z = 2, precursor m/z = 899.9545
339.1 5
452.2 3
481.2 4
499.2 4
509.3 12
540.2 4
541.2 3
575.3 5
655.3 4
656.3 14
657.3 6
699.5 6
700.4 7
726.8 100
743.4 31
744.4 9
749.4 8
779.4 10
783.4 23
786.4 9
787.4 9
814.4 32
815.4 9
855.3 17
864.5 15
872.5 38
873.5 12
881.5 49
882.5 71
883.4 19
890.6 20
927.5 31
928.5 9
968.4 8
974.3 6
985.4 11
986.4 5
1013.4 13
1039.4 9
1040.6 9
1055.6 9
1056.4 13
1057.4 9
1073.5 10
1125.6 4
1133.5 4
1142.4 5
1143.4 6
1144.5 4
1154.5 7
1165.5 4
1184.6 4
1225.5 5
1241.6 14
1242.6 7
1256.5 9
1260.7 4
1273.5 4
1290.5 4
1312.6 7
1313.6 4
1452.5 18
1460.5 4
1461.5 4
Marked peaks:
b9	872.5
y8	814.4
y9	927.5
y7	743.4
b9-NH3	855.3
y6	656.3
y12	1241.6
b11	1056.4
y5	509.3
b9 iso1	873.5
b10	985.4
y10	1040.6
y9 iso1	928.5
b11 iso1	1057.4
y7 iso1	744.4
y8 iso1	815.4
b11-NH3	1039.4
b10-NH3	968.4
y11	1154.5
y13	1312.6
y12 iso1	1242.6
b12	1143.4
y6 iso1	657.3
b10 iso1	986.4
y3	339.1
b15	1460.5
b13	1290.5
b6-H2O	540.2
b12 iso1	1144.5
b13-NH3	1273.5
b15 iso1	1461.5
y13 iso1	1313.6
y4	452.2
First choice: GDADQASNILASFGLSAR(+6.02)
How sure: 99%
Could also be: none in contention
Modified residues: a heavy SILAC label on R18
Theoretical neutral mass: 1797.8953 Da
Share of listed intensity explained: 44%
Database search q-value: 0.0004
Order not shown by the fragments: G1-Q5, S16-R18

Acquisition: The sample comes from Homo sapiens. The sample: strain: 293T; material: cell lysate; extract: streptavidin affinity purification. The proteins had been digested by trypsin. Instrument = LTQ Orbitrap Velos. Fragment m/z values are accurate only to about 0.5.